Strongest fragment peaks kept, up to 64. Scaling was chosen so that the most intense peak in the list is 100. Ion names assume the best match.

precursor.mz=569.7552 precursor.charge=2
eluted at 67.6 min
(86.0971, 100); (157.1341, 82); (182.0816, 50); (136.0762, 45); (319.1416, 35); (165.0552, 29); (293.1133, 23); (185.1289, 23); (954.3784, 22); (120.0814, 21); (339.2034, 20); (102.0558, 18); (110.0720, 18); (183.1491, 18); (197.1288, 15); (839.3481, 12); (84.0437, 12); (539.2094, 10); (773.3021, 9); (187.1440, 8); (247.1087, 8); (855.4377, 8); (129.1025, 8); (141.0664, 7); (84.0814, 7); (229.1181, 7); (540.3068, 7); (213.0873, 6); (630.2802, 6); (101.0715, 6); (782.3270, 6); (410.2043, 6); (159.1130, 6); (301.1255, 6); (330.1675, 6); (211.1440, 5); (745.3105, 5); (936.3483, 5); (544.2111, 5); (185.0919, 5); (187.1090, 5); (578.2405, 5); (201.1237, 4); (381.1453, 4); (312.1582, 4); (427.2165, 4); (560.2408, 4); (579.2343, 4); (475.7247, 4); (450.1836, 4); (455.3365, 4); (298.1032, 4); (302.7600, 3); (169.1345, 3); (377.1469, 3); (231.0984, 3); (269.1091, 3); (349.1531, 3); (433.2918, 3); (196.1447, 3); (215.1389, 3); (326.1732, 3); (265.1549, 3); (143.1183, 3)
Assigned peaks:
mz,ion
84.0437,imm. Q-NH3
86.0971,imm. L/I
101.0715,imm. Q
110.0720,imm. H
120.0814,imm. F
136.0762,imm. Y
157.1341,a2
182.0816,y1
185.1289,b2
201.1237,int. LD-CO
229.1181,int. LD
269.1091,int. MH
319.1416,y2
377.1469,int. DGGF
450.1836,y3
578.2405,y4
782.3270,y6
839.3481,y7
954.3784,y8
Peptide candidates:
* ALDGGFQMHY, high, 99%
Theoretical neutral mass: 1137.4913 Da
Precursor error: +4.0 ppm
Bonds covered: 7 of 9
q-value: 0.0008
From protein: EP300-interacting inhibitor of differentiation 1 (EID1, Q9Y6B2)
Precursor neutral mass: 1137.496 Da
Residues whose order the peaks leave open: A1-L2, G5-F6

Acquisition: Sample from Homo sapiens. The spectra come from peptides that were not subjected to protease digestion. The mass spectrometer used for acquisition was orbitrap.